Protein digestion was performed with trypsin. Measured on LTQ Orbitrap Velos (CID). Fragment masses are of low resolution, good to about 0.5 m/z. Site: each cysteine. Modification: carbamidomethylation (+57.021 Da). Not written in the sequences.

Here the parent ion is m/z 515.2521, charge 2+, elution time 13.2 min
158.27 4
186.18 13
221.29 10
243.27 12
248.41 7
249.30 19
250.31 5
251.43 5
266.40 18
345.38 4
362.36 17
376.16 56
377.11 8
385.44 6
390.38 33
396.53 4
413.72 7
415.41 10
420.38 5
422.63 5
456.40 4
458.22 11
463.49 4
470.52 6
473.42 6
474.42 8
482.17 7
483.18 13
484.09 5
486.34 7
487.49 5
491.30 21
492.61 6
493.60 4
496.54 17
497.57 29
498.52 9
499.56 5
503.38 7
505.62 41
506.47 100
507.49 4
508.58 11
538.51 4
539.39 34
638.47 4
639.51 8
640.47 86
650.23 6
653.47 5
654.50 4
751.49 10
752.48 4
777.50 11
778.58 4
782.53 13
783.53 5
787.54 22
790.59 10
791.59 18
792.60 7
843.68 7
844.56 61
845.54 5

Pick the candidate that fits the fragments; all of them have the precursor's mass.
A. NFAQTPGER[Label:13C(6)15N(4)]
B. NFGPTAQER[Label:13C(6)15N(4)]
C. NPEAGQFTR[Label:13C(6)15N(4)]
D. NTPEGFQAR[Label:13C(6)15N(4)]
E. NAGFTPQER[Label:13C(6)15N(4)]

Candidate E: NAGFTPQER[Label:13C(6)15N(4)]. Ion types: b and y; matched: 2 for A, 2 for B, 3 for C, 4 for D and 10 for E.

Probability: 0.99
Peak assignments:
- 158.27: a2
- 186.18: b2
- 243.27: b3
- 390.38: b4
- 473.42: b5-H2O
- 474.42: b5-NH3
- 491.30: b5
- 506.47: p-H2O++
- 539.39: y4
- 640.47: y5
- 787.54: y6
- 844.56: y7
- 845.54: b8